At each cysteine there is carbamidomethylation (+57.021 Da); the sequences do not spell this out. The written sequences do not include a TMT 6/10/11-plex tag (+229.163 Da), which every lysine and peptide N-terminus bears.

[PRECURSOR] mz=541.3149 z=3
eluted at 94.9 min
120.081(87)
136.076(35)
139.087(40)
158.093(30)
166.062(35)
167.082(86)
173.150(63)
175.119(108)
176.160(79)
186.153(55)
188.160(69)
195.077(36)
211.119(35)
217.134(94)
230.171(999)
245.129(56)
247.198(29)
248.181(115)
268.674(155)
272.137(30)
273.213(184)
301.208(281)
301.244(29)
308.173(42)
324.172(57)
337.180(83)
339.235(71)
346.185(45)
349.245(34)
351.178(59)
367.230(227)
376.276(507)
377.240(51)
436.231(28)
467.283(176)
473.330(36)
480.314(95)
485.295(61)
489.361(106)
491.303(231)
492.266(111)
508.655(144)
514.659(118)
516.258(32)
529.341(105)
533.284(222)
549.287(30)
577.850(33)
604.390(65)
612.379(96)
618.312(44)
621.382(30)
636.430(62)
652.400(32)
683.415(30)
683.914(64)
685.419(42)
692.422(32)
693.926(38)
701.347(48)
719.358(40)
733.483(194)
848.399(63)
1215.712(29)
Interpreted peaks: y1 +K = 376.276, y2 +L = 489.361, y3 +F = 636.430, y4 +P = 733.483, y7²⁺ +PAR = 529.341, b1 +A = 301.208, y9-H3PO4²⁺ = 612.379, b3-H3PO4 = 467.283, a1 = 273.213, precursor-H3PO4³⁺ = 508.655, imm(F) = 120.081, whole tag = 230.171
Top hit: APS[Phospho]PARPFLK [0.99]
Modifications: phosphorylation on S3
Molecular formula: C67[13C]8H123N16[15N]2O19P
Monoisotopic mass: 1620.9159 Da
Intensity explained: 46%
Cleavages seen: 6 of 9
Taxon: Mus musculus

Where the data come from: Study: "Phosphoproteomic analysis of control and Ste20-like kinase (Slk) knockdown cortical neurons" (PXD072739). Sample from Mus musculus. Sample details: material: cultured cortical neurons; time: 14-15 days in vitro; medium: Basal Medium Eagle with B-27, FBS, glucose, L-glutamine; extract: phosphopeptide enrichment; mixed conditions: control vector (channels 126-128C) and Slk knockdown shRNA (channels 129N-131). enzyme=trypsin. Instrument: Q Exactive (fragmentation by HCD).